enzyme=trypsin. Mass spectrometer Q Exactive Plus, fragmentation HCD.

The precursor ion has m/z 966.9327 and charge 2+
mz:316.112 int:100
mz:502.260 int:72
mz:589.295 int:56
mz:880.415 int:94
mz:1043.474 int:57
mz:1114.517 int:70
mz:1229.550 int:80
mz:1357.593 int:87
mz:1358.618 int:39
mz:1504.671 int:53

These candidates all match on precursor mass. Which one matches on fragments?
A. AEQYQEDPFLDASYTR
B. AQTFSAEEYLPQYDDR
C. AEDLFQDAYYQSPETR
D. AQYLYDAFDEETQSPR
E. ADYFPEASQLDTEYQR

Result: C, AEDLFQDAYYQSPETR. b and y ions matched: 0 for A, 0 for B, 9 for C, 0 for D and 0 for E.

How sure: very high
Labelled peaks: 316.112 b3, 502.260 y4, 589.295 y5, 880.415 y7, 1043.474 y8, 1114.517 y9, 1229.550 y10, 1357.593 y11, 1504.671 y12